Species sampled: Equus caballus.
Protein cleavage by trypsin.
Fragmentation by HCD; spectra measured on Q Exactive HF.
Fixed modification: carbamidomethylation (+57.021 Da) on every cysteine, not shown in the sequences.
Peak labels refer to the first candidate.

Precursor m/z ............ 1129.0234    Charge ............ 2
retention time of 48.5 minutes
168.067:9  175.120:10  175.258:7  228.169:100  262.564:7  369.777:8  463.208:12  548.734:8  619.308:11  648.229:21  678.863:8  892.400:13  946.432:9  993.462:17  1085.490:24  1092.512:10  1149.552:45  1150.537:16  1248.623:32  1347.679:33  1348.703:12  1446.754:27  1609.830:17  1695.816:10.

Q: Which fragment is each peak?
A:
y1 +R 175.120
y4 +GCA 463.208
y6 +GV 619.308
y8 +SW 892.400
y9 +T 993.462
y10 +V 1092.512
y11 +G 1149.552
y12 +V 1248.623
y13 +V 1347.679
y14 +V 1446.754
y15 +Y 1609.830
b6 648.229

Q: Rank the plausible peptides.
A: DSMENAYVVVGVTSWGVGCAR, 0.99

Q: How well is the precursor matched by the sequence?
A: The computed m/z is 1129.0224; the error is therefore +0.8 ppm.

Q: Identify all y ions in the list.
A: y1, y4, y6, y8, y9, y10, y11, y12, y13, y14 and y15.